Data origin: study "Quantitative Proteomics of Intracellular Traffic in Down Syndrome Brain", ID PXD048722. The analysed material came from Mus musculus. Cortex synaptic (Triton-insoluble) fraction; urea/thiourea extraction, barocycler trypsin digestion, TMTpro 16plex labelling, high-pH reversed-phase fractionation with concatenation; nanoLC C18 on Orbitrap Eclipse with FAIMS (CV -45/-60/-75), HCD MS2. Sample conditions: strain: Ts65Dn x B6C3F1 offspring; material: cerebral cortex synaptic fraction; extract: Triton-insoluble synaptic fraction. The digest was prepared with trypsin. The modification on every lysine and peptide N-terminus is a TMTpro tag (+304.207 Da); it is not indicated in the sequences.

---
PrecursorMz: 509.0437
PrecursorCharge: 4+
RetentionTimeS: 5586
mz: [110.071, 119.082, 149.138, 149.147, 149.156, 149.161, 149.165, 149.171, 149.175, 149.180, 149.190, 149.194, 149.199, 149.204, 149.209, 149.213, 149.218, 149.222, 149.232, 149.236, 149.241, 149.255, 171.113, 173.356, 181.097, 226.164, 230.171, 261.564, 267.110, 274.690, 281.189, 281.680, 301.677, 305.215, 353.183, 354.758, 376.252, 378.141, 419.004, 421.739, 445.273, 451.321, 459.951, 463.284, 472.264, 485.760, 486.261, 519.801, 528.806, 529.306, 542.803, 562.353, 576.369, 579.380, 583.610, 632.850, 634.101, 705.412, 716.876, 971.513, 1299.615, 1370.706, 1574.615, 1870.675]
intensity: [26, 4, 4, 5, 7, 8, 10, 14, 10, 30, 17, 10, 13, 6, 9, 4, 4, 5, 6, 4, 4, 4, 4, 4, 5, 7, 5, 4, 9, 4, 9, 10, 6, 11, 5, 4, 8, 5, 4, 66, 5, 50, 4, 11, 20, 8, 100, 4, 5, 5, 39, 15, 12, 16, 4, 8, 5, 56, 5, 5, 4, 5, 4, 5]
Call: ASIEHEIPTATQK (0.99)
PTMs: only the fixed ones; Formula: C77[13C]14H151N19[15N]4O28; Calculated monoisotopic mass: 2032.1450 Da; Matched intensity: 59%; Cleavages seen: 9 of 12
Fragment annotation: 486.261 (b6++) | 421.739 (b5++) | 705.412 (b4) | 451.321 (y1) | 542.803 (b7++) | 110.071 (H immonium) | 579.380 (y2) | 562.353 (y2-NH3) | 576.369 (b3) | 463.284 (b2) | 305.215 (cleaved tag) | 281.680 (y2-NH3++) | 267.110 (int EH) | 376.252 (b1) | 632.850 (b9-H2O++) | 226.164 (y1++) | 445.273 (b2-H2O) | 971.513 (b6)